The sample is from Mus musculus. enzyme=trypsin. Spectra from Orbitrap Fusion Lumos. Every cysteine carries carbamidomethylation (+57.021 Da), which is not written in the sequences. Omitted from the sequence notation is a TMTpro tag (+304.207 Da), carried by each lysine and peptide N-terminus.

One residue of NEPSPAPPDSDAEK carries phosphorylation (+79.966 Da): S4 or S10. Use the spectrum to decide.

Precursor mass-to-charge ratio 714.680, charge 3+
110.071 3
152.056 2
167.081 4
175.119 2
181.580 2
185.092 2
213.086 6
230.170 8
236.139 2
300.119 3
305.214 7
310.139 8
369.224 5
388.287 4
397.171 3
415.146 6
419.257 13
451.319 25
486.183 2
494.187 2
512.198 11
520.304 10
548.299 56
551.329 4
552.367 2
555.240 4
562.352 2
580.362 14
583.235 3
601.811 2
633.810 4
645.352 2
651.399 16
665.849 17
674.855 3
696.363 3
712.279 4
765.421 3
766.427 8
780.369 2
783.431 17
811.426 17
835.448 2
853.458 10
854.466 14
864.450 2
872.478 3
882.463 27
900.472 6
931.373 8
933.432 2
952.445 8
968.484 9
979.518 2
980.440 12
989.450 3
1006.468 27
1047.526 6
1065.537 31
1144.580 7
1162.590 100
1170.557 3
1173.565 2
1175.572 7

Site: S4. Peptide: NEPS(ph)PAPPDSDAEK. It is S4, and not S10, that fits y10++ at 665.849, y7 at 1065.537 and y8 at 1162.590.

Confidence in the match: confident
Explained peaks: 451.319 y1, 580.362 y2, 651.399 y3, 766.427 y4, 853.458 y5, 968.484 y6, 1065.537 y7, 1162.590 y8, 665.849 y10++, 419.257 b1, 548.299 b2, 645.352 b3, 980.440 b6, 562.352 y2-H2O, 835.448 y5-H2O, 1047.526 y7-H2O, 1144.580 y8-H2O, 811.426 b5-H3PO4, 882.463 b6-H3PO4, 979.518 b7-H3PO4, 520.304 a2, 952.445 a6, 185.092 internal-PD-CO, 213.086 internal-PD, 300.119 internal-PDS, 310.139 internal-PPD, 397.171 internal-PPDS, 415.146 internal-PDSD, 486.183 internal-PDSDA, 512.198 internal-PPDSD, 583.235 internal-PPDSDA, 305.214 whole tag